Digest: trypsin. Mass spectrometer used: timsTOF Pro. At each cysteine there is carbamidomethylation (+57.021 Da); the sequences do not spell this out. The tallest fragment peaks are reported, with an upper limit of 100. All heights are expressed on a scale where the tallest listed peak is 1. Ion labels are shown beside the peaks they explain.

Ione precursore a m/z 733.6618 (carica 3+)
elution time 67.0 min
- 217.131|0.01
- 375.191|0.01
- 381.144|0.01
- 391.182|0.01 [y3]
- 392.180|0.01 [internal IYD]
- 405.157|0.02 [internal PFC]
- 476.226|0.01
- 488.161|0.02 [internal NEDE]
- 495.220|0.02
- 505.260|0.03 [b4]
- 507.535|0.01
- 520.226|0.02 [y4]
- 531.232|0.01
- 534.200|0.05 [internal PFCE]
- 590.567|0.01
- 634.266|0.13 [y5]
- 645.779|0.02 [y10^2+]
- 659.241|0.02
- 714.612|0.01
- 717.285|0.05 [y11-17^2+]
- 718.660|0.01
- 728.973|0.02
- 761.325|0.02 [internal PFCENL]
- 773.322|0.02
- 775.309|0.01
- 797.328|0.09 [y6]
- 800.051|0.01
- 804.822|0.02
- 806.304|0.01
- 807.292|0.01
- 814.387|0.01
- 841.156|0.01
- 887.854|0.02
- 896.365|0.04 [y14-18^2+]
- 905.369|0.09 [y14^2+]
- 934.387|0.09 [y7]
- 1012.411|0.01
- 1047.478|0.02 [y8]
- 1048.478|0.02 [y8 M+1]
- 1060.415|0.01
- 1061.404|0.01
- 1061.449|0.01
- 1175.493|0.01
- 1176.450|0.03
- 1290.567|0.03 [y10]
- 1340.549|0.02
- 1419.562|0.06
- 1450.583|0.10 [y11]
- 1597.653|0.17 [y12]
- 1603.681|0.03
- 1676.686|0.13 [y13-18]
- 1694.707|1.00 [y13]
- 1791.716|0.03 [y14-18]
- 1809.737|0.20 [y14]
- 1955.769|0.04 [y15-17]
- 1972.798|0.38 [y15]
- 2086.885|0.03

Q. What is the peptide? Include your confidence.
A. LIYDPFCENLHYNEDEK
Probability correct: 99%

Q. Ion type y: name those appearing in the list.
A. y3, y4, y5, y6, y7, y8, y10, y11, y12, y13, y14 and y15.

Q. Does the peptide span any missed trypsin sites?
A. No site was missed.

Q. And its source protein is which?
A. Complement component 8, alpha polypeptide (c8a, A0A8C7VMG1, Oncorhynchus mykiss), residues 220 to 236; the same sequence is also encoded elsewhere (other genes: 2).